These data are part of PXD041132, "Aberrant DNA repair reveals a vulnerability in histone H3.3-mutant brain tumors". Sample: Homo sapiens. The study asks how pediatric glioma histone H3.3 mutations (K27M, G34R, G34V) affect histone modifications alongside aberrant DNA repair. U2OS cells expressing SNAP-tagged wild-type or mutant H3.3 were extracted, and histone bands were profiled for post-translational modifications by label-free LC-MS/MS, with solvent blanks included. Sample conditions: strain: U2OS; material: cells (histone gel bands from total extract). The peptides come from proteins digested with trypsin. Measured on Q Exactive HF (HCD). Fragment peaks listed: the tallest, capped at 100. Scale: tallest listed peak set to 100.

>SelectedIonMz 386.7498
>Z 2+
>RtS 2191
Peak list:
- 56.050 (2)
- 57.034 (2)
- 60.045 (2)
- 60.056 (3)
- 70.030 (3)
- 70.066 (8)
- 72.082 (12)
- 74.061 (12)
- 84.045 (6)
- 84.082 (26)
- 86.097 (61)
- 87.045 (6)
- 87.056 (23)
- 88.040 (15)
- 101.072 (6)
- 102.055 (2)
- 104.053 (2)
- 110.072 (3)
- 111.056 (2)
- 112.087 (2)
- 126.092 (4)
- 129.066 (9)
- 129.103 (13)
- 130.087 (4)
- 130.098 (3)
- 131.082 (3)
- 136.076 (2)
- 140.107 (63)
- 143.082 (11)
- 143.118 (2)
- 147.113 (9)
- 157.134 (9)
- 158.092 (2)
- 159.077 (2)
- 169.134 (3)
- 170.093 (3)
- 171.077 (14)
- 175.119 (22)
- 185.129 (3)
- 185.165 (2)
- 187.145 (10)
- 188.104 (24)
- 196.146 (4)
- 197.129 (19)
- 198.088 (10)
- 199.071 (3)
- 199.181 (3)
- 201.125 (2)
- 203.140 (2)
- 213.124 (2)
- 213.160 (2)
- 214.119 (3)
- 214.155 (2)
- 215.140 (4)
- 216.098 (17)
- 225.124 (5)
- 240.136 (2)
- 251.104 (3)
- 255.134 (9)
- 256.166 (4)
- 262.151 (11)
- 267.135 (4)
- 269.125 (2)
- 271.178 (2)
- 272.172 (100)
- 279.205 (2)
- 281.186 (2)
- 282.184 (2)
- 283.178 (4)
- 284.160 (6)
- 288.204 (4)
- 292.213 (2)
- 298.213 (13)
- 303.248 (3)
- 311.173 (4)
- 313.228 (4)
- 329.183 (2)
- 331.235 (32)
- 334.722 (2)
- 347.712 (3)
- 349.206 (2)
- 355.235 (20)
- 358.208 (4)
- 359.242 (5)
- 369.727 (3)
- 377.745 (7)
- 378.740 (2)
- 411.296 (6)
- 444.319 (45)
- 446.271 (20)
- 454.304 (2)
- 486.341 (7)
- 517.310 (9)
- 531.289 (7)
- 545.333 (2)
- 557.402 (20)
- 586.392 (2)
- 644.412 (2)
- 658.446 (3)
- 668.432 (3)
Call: SLGALK[Propionyl]K
Confidence in the match: tentative
Close rivals: none found
Observed mass: 771.485 Da
Annotation:
60.045 → a1
84.082 → immonium K-NH3
86.097 → immonium L/I
129.103 → y1-H2O
130.087 → y1-NH3
147.113 → y1
201.125 → b2
240.136 → b3-H2O
311.173 → b4-H2O
329.183 → b4
331.235 → y2
334.722 → y6-NH3^2
377.745 → p-H2O^2
444.319 → y3
668.432 → y6-NH3